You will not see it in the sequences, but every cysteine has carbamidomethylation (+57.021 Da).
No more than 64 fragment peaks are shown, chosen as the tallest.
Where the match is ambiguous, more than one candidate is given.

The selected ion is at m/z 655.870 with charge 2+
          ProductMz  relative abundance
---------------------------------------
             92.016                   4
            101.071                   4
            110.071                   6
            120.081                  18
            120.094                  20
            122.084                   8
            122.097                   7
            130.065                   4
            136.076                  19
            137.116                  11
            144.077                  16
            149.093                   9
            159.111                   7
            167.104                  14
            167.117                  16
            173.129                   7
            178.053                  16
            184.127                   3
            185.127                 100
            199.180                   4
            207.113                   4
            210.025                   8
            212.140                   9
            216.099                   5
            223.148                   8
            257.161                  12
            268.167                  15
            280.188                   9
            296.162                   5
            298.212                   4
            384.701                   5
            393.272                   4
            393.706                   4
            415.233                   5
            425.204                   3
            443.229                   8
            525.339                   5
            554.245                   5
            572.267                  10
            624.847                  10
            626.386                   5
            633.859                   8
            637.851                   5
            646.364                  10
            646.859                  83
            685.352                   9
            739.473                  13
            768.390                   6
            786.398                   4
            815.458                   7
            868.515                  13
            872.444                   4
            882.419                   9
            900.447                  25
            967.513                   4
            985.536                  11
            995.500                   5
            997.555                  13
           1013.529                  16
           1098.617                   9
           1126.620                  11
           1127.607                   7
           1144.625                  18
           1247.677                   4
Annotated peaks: immonium F = 120.08 | y1-H2O = 167.12 | y1 = 185.13 | TN internal = 216.10 | y2 = 298.21 | b6-H2O 2+ = 384.70 | b6 2+ = 393.71 | a3 = 415.23 | b3 = 443.23 | y4 = 525.34 | b4 = 572.27 | y5 = 626.39 | p-H2O 2+ = 646.86 | b5 = 685.35 | y6 = 739.47 | b6-H2O = 768.39 | b6 = 786.40 | y7 = 868.52 | b7 = 900.45 | a8 = 985.54 | y8 = 997.56 | b8 = 1013.53 | a9 = 1098.62 | b9 = 1126.62 | y9-NH3 = 1127.61 | y9 = 1144.63
ID: R(+10.01)FEELTNLIR(+10.01)
Confidence in the match: 99%
PTMs: a heavy SILAC label on R1 and a heavy SILAC label on R10
Elemental formula: C45[13C]12H95N9[15N]8O17
Share of listed intensity explained: 58%
Bond coverage: 9 of 9
Precursor neutral mass: 1309.725 Da

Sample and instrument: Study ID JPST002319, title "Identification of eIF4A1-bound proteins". Sample: Homo sapiens. Recorded for this sample: strain: HEK293; material: cells; extract: streptavidin pulldown; silac mix: light naive cells vs heavy SBP-tagged eIF4A1-expressing cells. The sample was digested using trypsin. The instrument in this experiment was Q Exactive.